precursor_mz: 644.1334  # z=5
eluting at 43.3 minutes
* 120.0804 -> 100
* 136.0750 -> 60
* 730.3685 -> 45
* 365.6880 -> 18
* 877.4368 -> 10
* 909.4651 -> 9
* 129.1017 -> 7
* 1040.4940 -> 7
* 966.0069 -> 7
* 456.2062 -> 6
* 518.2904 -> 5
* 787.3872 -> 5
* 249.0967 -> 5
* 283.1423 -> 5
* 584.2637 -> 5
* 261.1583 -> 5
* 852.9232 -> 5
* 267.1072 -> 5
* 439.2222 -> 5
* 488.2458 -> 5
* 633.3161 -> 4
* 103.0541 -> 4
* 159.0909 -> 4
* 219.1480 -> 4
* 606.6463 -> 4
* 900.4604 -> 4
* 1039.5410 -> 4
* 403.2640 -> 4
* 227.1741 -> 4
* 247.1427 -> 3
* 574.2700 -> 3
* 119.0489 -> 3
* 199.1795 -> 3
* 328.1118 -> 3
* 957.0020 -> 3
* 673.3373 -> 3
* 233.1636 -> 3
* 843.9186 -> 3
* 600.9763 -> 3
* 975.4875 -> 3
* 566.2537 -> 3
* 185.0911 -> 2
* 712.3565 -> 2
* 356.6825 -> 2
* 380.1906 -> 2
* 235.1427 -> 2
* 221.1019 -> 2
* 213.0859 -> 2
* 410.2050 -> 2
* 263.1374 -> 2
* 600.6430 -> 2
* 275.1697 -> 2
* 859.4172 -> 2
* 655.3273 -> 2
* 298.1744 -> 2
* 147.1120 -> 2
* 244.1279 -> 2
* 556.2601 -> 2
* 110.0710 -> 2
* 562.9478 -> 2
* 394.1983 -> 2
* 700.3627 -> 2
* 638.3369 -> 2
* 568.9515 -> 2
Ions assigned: y1 = 147.1120, y2 = 275.1697, y3 = 403.2640, y4 = 518.2904, y5 = 633.3161, y6 = 730.3685, y6 2+ = 365.6880, y6 3+ = 244.1279, y7 = 877.4368, y7 2+ = 439.2222, y8 = 1040.4940, y11 2+ = 700.3627, b2 = 267.1072, b3 = 380.1906, b5 = 574.2700, b6 = 673.3373, b7 = 859.4172, b14 2+ = 852.9232, b14 3+ = 568.9515, b15 2+ = 909.4651, b15 3+ = 606.6463, b16 2+ = 966.0069, b17 2+ = 1039.5410, b22 3+ = 900.4604, y1-H2O = 129.1017, y6-H2O = 712.3565, y6-H2O 2+ = 356.6825, b2-H2O = 249.0967, b5-H2O = 556.2601, b6-H2O = 655.3273, b14-H2O 2+ = 843.9186, b16-H2O 2+ = 957.0020, int(PS) = 185.0911, int(II-CO) = 199.1795, int(DP) = 213.0859, int(FV-CO) = 219.1480, int(II) = 227.1741, int(LF-CO) = 233.1636, int(VY-CO) = 235.1427, int(FV) = 247.1427, int(LF) = 261.1583, int(VY) = 263.1374, int(PSI) = 298.1744, int(PDD) = 328.1118, int(FVY) = 410.2050, int(PDDK) = 456.2062, int(PDDKQ) = 584.2637, imm(H) = 110.0710, imm(F) = 120.0804, imm(Y) = 136.0750, imm(W) = 159.0909
Suggested sequence: EHIGHVWFTK(+57.02)DPSIILFVYFPDDKQK (prob. 45%) / EHIGHVWFTKD(+57.02)PSIILFVYFPDDKQK (prob. 20%) / something else (prob. 35%)
The site of the modification is ambiguous.
Neutral mass: 3215.631 Da

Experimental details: The material is from Equus caballus. Digestion was done with trypsin. Analysis was carried out on Q Exactive.